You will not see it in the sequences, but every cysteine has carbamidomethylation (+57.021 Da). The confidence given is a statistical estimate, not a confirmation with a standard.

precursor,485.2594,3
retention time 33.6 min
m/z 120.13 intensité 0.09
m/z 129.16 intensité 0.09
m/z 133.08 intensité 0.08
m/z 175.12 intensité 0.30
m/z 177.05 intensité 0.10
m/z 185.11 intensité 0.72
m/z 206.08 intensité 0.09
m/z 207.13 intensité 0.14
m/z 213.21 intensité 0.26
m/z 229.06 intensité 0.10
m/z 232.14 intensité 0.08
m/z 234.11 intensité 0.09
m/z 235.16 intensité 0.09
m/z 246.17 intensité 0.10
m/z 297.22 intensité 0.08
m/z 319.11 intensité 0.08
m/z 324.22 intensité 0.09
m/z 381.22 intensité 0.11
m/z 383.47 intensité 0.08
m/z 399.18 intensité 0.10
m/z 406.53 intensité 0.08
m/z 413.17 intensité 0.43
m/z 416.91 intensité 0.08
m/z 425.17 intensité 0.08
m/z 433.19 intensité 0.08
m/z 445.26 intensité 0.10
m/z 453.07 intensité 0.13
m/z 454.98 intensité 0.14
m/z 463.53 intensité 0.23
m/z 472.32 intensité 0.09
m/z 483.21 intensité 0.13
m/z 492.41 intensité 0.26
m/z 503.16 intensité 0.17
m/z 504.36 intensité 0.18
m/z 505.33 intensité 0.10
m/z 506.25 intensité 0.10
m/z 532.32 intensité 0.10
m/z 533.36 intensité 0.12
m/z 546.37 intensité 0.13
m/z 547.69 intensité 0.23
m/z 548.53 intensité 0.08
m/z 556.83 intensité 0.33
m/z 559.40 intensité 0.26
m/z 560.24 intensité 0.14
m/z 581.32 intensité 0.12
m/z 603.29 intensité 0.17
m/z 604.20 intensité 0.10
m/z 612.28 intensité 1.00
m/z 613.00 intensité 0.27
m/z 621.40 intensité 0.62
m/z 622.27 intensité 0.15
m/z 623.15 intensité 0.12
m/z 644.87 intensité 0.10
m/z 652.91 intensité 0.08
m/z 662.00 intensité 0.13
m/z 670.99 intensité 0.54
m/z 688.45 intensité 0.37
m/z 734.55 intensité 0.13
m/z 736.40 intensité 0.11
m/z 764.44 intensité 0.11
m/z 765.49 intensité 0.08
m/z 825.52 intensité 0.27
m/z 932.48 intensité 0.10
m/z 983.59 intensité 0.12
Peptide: IVEEGTHESLLAR
Confidence: very high, 99%
Molecular formula: C62H104N18O22
Monoisotopic mass: 1452.7573 Da
Precursor mass error: -0.6 ppm
Residues the ladder does not order: G5-T6
Interpreted peaks: y(1) = 175.12, a(2) = 185.11, b(2) = 213.21, y(2) = 246.17, b(3)-H2O = 324.22, y(7)(2+) = 413.17, y(4) = 472.32, y(9)(2+) = 492.41, y(10)(2+) = 556.83, y(5) = 559.40, y(11)(2+) = 621.40, y(12)(2+) = 670.99, y(6) = 688.45, y(7) = 825.52, y(9) = 983.59

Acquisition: Organism of origin: Methylorubrum extorquens PA1. Conditions of this sample: strain: PA1; material: bacterial cells. Digestion of the proteins employed trypsin. Spectra from Orbitrap Fusion, fragmentation method HCD. Fragment m/z values are accurate only to about 0.5.